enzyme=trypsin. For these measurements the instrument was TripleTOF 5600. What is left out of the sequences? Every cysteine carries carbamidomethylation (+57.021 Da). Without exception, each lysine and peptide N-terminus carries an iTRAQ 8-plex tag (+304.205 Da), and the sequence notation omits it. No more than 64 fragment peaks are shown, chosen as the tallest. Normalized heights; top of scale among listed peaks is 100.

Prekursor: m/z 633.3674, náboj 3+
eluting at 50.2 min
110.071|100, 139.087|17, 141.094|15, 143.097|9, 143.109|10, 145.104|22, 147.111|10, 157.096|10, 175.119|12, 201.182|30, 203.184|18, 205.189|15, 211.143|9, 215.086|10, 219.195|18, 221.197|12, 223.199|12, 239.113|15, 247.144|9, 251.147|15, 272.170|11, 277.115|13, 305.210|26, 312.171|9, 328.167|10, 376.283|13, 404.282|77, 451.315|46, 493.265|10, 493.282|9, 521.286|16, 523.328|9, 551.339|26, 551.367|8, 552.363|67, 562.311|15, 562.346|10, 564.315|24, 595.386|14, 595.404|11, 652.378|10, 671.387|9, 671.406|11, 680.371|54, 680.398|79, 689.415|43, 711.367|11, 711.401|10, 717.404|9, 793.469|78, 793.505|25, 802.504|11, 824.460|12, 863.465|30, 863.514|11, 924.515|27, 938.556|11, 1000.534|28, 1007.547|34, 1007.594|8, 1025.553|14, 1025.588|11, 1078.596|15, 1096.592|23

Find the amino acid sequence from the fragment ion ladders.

Precursor (3+) at m/z 633.3674: neutral mass 1897.080 Da.

Here is the y series, read from the C-terminus and starting from water plus a proton (19.018):
y1 451.315: +432.297 = K(+304.21)
y2 552.363: +101.048 = T
y3 689.415: +137.052 = H
y4 802.504: +113.089 = L/I
From the last y ion to the intact peptide (MH+): 1095.58 = a gap of unknown composition

Beginning at a proton (1.007), read the b ions from the N-terminus:
b1 404.282: +403.275 = V with the terminal +304.21
b2 551.339: +147.057 = F
b3 680.398: +129.059 = E
b4 793.469: +113.071 = L/I
b5 924.515: +131.046 = M
b6 1025.553: +101.038 = T
b7 1096.592: +71.039 = A

Peptide: VFELMTALHTK | calculated mass: 1897.096 Da. These steps cannot tell L from I.

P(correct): 99%
Explained peaks: imm H 110.071, int. HT 239.113, int. LH 251.147, int. FE 277.115, cleaved tag 305.210, a1 376.283, b1 404.282, y1 451.315, b2 551.339, y2 552.363, y3-H2O 671.406, b3 680.398, y3 689.415, b4 793.469, y4 802.504, b5 924.515, b6-H2O 1007.547, b6 1025.553, b7-H2O 1078.596, b7 1096.592